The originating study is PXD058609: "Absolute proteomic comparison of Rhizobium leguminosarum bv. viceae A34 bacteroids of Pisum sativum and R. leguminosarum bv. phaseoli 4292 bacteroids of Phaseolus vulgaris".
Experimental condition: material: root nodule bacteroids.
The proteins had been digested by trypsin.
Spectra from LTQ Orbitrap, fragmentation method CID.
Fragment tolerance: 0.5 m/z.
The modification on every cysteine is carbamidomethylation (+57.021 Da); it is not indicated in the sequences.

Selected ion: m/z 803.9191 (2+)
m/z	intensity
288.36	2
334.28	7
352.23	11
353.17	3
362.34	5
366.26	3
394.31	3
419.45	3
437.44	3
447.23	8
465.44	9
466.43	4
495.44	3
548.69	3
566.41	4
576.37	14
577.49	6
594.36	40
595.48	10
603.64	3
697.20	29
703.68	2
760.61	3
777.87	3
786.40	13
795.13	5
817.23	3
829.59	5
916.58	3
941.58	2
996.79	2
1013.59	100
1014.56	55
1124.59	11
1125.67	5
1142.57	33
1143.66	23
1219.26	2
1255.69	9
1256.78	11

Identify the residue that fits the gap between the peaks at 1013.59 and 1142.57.
With a residue mass of 129.04, glutamate (E) matches the gap of 128.98.

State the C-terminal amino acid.
R, that is, arginine.

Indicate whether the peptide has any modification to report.
No.

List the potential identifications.
VDHIEPSPEMLALR (99%)

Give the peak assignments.
y2 288.36
b3-H2O 334.28
b3 352.23
b3+i 353.17
a4 437.44
b4-H2O 447.23
b4 465.44
a5 566.41
b5-H2O 576.37
b5-H2O+i 577.49
b5 594.36
b5+i 595.48
y12^2 697.20
precursor-H2O^2 795.13
y7 829.59
y8 916.58
y9 1013.59
y9+i 1014.56
y10-H2O 1124.59
y10 1142.57
y10+i 1143.66
y11 1255.69

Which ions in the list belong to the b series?
b3, b4 and b5.

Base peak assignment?
That's y9 at m/z 1013.59, in other words the last 9 residues (PSPEMLALR), charge 1+.

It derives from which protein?
Cytochrome P450 (GGE66_006429, A0A7X0DW49, Rhizobium leguminosarum), residues 14 to 27.

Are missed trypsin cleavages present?
Zero.